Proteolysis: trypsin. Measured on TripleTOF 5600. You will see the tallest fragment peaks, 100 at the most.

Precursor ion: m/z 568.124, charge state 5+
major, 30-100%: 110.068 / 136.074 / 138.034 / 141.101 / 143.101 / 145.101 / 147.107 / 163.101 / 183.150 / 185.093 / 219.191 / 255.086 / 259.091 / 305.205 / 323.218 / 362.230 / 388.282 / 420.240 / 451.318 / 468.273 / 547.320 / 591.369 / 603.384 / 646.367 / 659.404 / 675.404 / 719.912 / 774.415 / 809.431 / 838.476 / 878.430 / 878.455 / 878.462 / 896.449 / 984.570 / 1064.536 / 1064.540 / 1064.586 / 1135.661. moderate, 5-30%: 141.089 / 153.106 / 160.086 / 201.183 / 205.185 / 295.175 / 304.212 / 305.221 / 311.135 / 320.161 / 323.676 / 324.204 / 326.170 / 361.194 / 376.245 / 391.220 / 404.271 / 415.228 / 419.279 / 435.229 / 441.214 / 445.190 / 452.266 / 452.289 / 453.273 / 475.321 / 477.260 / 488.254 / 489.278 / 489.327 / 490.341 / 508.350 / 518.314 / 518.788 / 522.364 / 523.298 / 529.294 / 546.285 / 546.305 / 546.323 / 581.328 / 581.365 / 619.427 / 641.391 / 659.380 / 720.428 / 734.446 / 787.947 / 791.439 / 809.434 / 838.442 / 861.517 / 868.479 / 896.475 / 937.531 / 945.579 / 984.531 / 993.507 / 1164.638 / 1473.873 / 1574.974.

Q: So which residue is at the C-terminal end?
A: R, that is, arginine.

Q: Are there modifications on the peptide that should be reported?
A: Yes, this peptide carries an iTRAQ 8-plex tag on the N-terminus and an iTRAQ 8-plex tag on K12.

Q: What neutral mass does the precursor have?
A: Mass (neutral) 2835.584 Da, computed as (m/z − 1.00728) × 5.

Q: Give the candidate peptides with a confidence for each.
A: [iTRAQ8plex]-FHGYSPAVVTGK[iTRAQ8plex]PIDLGGSLGR
ID confidence: near certain, 99%

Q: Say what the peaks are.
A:
136.074 Imm-Y
295.175 b2^2+
326.170 int PID
415.228 y4-NH3
452.289 b1
488.254 b6-H2O^2+
489.278 y5
546.305 y6
646.367 b3
659.380 y7
774.415 y8
787.947 y13^2+
809.431 b4
878.455 b5-H2O
896.449 b5
984.531 y10
993.507 b6
1064.540 b7
1473.873 y12

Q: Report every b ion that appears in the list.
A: b1, b2, b3, b4, b5, b6 and b7.

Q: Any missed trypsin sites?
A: No, none.